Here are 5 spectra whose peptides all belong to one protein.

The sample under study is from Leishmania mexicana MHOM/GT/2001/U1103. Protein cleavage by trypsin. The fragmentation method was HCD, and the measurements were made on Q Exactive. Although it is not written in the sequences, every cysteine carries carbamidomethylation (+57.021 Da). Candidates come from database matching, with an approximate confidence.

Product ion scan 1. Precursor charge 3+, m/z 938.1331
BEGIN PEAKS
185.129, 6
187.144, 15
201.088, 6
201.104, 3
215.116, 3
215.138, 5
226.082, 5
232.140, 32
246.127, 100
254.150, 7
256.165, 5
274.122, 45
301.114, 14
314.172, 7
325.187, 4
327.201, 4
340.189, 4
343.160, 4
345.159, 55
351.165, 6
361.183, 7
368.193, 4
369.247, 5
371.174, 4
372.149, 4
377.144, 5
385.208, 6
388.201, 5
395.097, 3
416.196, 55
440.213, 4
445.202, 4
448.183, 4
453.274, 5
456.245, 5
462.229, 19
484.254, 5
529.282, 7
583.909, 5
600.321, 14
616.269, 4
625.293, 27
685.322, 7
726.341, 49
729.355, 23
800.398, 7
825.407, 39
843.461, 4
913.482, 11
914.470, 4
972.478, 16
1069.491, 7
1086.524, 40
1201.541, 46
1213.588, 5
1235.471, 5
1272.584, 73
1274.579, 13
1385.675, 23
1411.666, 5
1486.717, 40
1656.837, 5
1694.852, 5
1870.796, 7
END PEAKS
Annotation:
| m/z | ion |
|---|---|
| 232.140 | y2 |
| 361.183 | y3 |
| 462.229 | y4 |
| 625.293 | y5 |
| 726.341 | y6 |
| 825.407 | y7 |
| 972.478 | y8 |
| 1086.524 | y9 |
| 1201.541 | y10 |
| 1272.584 | y11 |
| 1385.675 | y12 |
| 1486.717 | y13 |
| 800.398 | y14^2+ |
| 1656.837 | y15 |
| 274.122 | b2 |
| 345.159 | b3 |
| 416.196 | b4 |
| 529.282 | b5 |
| 600.321 | b6 |
| 729.355 | b7 |
| 913.482 | b9 |
| 1213.588 | b12 |
| 215.116 | y2-NH3 |
| 445.202 | y4-NH3 |
| 1069.491 | y9-NH3 |
| 246.127 | a2 |
| 388.201 | a4 |
| 185.129 | int IA |
| 187.144 | int LT-CO |
| 201.088 | int AE |
| 215.138 | int LT |
| 256.165 | int IAA |
| 301.114 | int ENG |
| 314.172 | int IAE |
| 327.201 | int AAIA |
| 369.247 | int IAAI |
| 372.149 | int AENG |
| 377.144 | int DNF |
| 385.208 | int AIAE |
| 448.183 | int ADNF |
Candidate sequences: {"CIAAIAELAENGLTIADNFVTYTEGR": 0.99}

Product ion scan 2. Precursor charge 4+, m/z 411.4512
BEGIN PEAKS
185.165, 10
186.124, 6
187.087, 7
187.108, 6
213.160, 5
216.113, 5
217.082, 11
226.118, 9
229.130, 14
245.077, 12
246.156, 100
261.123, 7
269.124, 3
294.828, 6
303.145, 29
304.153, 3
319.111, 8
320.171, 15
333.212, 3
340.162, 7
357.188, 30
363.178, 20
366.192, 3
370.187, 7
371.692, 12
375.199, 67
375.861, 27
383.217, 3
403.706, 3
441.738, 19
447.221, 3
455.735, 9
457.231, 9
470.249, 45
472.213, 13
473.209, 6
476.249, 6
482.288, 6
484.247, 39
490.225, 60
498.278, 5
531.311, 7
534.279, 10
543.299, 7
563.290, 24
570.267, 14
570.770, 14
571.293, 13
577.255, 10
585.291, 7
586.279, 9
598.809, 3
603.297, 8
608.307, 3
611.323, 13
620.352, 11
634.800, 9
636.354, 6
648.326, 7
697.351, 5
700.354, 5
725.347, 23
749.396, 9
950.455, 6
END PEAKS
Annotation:
| m/z | ion |
|---|---|
| 246.156 | y2 |
| 375.199 | y3 |
| 490.225 | y4 |
| 320.171 | b2 |
| 457.231 | b3 |
| 586.279 | b4 |
| 371.692 | b5^2+ |
| 455.735 | b7^2+ |
| 484.247 | b8^2+ |
| 634.800 | b10^2+ |
| 229.130 | y2-NH3 |
| 357.188 | y3-H2O |
| 472.213 | y4-H2O |
| 303.145 | b2-NH3 |
| 725.347 | b5-NH3 |
| 363.178 | b5-NH3^2+ |
| 447.221 | b7-NH3^2+ |
| 950.455 | b8-NH3 |
| 217.082 | int DE-CO |
| 226.118 | int PAG |
| 245.077 | int DE |
Candidate sequences: {"YRHERPAGWDEAR": 0.99}

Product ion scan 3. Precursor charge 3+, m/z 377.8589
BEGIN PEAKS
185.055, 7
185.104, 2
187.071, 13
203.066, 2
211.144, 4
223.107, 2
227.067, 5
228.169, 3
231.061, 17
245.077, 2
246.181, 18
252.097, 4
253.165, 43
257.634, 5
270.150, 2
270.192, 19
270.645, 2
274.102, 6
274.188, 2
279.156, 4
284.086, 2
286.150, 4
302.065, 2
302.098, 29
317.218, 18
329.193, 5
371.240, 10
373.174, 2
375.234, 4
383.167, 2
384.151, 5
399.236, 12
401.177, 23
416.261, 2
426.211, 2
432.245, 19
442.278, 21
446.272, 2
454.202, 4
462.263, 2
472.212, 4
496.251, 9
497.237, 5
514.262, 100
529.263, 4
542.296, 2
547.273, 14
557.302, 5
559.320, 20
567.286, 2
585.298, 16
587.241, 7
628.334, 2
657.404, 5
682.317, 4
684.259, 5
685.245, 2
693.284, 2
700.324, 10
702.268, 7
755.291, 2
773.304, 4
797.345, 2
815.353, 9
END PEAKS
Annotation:
| m/z | ion |
|---|---|
| 246.181 | y2 |
| 317.218 | y3 |
| 432.245 | y4 |
| 547.273 | y5 |
| 270.192 | b2 |
| 399.236 | b3 |
| 514.262 | b4 |
| 257.634 | b4^2+ |
| 585.298 | b5 |
| 700.324 | b6 |
| 815.353 | b7 |
| 228.169 | y2-H2O |
| 529.263 | y5-H2O |
| 253.165 | b2-NH3 |
| 496.251 | b4-H2O |
| 497.237 | b4-NH3 |
| 567.286 | b5-H2O |
| 682.317 | b6-H2O |
| 797.345 | b7-H2O |
| 371.240 | a3 |
| 557.302 | a5 |
| 187.071 | int DA |
| 203.066 | int DD-CO |
| 227.067 | int ED-H2O |
| 231.061 | int DD |
| 245.077 | int ED |
| 286.150 | int RE |
| 302.098 | int DAD |
| 383.167 | int RED-H2O |
| 401.177 | int RED |
| 472.212 | int REDA |
Candidate sequences: {"LREDADDAVK": 0.99}

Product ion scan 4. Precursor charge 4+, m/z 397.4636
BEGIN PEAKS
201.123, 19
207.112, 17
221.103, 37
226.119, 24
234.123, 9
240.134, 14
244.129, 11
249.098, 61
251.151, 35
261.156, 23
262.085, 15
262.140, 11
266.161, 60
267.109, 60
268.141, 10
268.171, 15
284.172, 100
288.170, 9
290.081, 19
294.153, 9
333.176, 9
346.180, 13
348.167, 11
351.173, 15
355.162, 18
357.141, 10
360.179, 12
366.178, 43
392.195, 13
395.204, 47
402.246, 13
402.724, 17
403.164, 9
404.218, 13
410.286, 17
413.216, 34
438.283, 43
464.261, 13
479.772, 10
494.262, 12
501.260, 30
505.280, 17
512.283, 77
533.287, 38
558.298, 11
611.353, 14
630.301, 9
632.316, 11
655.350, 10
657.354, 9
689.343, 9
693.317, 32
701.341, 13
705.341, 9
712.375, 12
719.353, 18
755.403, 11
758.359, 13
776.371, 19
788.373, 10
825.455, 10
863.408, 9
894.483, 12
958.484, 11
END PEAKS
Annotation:
| m/z | ion |
|---|---|
| 284.172 | y2 |
| 413.216 | y3 |
| 207.112 | y3^2+ |
| 512.283 | y4 |
| 611.353 | y5 |
| 755.403 | y7 |
| 632.316 | b5 |
| 719.353 | b6 |
| 360.179 | b6^2+ |
| 266.161 | y2-H2O |
| 395.204 | y3-H2O |
| 655.350 | b6-CH4SO |
| 701.341 | b6-H2O |
| 351.173 | b6-H2O^2+ |
| 825.455 | b8-CH4SO |
| 958.484 | b9-H2O |
| 226.119 | int GSV-H2O |
| 244.129 | int GSV |
| 348.167 | int VEH-H2O |
| 366.178 | int VEH |
Candidate sequences: {"RKM[Oxidation]EASLGSVVEHK": 0.99}

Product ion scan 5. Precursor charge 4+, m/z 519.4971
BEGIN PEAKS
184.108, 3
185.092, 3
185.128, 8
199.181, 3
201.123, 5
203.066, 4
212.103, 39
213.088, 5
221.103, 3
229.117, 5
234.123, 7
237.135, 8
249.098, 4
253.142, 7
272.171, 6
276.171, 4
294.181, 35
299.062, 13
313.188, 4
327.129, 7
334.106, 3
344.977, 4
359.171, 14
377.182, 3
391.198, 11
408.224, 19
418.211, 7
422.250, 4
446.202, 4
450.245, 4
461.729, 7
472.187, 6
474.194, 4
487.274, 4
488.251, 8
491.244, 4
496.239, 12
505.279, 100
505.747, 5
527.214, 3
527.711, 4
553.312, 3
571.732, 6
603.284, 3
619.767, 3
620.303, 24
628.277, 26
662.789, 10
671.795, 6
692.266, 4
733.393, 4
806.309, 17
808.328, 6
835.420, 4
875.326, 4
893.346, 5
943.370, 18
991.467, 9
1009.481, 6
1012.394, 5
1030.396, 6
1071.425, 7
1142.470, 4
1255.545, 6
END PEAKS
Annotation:
| m/z | ion |
|---|---|
| 294.181 | y2 |
| 408.224 | y3 |
| 505.279 | y4 |
| 253.142 | y4^2+ |
| 620.303 | y5 |
| 733.393 | y6 |
| 185.128 | b2 |
| 313.188 | b3 |
| 450.245 | b4 |
| 835.420 | b7 |
| 418.211 | b7^2+ |
| 461.729 | b8^2+ |
| 1009.481 | b9 |
| 1255.545 | b11 |
| 628.277 | b11^2+ |
| 671.795 | b12^2+ |
| 276.171 | y2-H2O |
| 391.198 | y3-NH3 |
| 488.251 | y4-NH3 |
| 603.284 | y5-NH3 |
| 991.467 | b9-H2O |
| 496.239 | b9-H2O^2+ |
| 619.767 | b11-NH3^2+ |
| 662.789 | b12-H2O^2+ |
| 422.250 | a4 |
| 184.108 | int PN-CO |
| 185.092 | int DP-CO |
| 201.123 | int SL |
| 203.066 | int DS |
| 212.103 | int PN |
| 213.088 | int DP |
| 229.117 | int LD |
| 327.129 | int DPN |
| 334.106 | int SMD |
| 359.171 | int PNF |
| 446.202 | int RDSS |
Candidate sequences: {"LAQHNRDSSMDSLDPNFK": 0.99}

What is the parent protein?
Paraflagellar rod component (LMXM_09_1320, E9AMY4).

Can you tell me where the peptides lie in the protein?
CIAAIAELAENGLTIADNFVTYTEGR (24-49), YRHERPAGWDEAR (71-83), LREDADDAVK (250-259), RKMEASLGSVVEHK (302-315), LAQHNRDSSMDSLDPNFK (450-467).

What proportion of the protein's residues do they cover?
81 out of 605 residues (13%).